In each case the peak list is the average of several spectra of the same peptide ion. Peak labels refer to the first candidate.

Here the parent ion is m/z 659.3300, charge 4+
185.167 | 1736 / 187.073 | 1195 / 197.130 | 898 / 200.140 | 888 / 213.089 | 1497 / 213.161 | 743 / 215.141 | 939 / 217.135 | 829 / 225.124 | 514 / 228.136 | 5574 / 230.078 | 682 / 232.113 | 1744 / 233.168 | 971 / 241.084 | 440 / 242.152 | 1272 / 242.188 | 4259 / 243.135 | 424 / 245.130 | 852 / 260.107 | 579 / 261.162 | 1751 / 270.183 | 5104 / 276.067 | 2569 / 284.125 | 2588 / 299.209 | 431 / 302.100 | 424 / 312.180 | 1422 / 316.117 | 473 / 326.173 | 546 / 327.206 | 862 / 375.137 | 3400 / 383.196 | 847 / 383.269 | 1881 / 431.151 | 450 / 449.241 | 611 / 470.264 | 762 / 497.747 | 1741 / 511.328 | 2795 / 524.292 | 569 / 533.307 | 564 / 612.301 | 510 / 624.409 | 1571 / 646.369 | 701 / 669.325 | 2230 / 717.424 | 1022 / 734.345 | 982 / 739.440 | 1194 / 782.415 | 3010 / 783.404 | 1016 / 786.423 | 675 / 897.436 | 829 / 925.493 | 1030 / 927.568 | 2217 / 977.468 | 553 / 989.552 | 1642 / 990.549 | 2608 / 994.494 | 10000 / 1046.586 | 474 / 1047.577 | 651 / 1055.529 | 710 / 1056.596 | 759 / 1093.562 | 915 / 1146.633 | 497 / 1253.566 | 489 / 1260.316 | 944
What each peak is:
312.180 → y2+
449.241 → y3+
225.124 → y3++
612.301 → y4+
669.325 → y5+
782.415 → y6+
897.436 → y7+
994.494 → y8+
497.747 → y8++
1093.562 → y9+
734.345 → y12++
270.183 → b2+
383.269 → b3+
511.328 → b4+
624.409 → b5+
739.440 → b6+
925.493 → b8+
383.196 → y6-NH3++
977.468 → y8-NH3+
242.188 → a2+
185.167 → int VL-CO
187.073 → int GE
197.130 → int VP
213.089 → int PD
213.161 → int VL
215.141 → int EI-CO
232.113 → int C(+57.02)V-CO
242.152 → int LQ
243.135 → int EI
260.107 → int C(+57.02)V
276.067 → int DC(+57.02)
302.100 → int DGE
316.117 → int GEE
326.173 → int PDI
375.137 → int VDC(+57.02)
431.151 → int DGEE
470.264 → int LQLD
Peptide call: (+57.02)-IVLQLDGEEIVDC(+57.02)VPDIGYHHR
Probability: 99%
PTMs: carbamidomethylation on the N-terminus and carbamidomethylation on C13; Formula: C115H180N32O37S; Source protein: NADH-quinone oxidoreductase subunit C/D (nuoC, P33599); Organism: Escherichia coli

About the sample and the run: Species: Escherichia coli. Fragmentation mode: HCD.